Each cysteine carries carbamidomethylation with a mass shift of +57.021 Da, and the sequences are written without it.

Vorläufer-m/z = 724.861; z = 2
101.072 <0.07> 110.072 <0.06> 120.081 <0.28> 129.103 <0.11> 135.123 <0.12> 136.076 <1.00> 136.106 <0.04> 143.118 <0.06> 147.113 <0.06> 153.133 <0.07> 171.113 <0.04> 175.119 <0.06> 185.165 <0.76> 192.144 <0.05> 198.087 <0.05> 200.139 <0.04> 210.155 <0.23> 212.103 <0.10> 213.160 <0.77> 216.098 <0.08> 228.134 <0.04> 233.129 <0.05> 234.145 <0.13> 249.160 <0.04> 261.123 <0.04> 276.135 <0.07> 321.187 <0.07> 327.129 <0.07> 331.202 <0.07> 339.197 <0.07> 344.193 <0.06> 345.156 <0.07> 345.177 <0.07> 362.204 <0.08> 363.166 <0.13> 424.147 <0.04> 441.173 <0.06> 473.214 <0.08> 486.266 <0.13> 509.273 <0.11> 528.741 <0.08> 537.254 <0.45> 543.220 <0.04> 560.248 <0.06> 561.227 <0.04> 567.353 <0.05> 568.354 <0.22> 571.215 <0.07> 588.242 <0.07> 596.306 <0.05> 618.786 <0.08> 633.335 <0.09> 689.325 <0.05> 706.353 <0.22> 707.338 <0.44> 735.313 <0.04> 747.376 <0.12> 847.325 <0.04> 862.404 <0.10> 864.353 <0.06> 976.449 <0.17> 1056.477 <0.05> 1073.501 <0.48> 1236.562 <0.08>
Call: VLYPNDNFFEGK(+6.02) (prob. 0.99)
Monoisotopic mass: 1447.7079 Da | Share of listed intensity explained: 66% | Cleavages seen: 10 of 11 | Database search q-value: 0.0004
Marked peaks: {"120.081": "F immonium", "135.123": "y(1)-H2O", "136.076": "Y immonium", "136.106": "y(1)-NH3", "153.133": "y(1)", "185.165": "a(2)", "192.144": "y(2)-H2O", "210.155": "y(2)", "212.103": "int. PN", "213.160": "b(2)", "233.129": "int. YP-CO", "261.123": "int. YP", "321.187": "y(3)-H2O", "327.129": "int. PND", "339.197": "y(3)", "441.173": "int. PNDN", "486.266": "y(4)", "528.741": "y(9)-NH3++", "537.254": "y(9)++", "588.242": "int. PNDNF", "618.786": "y(10)++", "633.335": "y(5)", "735.313": "int. PNDNFF", "747.376": "y(6)", "862.404": "y(7)", "976.449": "y(8)", "1056.477": "y(9)-NH3", "1073.501": "y(9)", "1236.562": "y(10)"}

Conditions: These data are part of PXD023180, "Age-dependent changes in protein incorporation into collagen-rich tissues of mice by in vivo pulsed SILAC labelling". Sampled organism(s): Mus musculus. The sample: treatment: pulsed SILAC heavy lysine diet. The proteins underwent trypsin digestion. The technique used to fragment the peptides was HCD.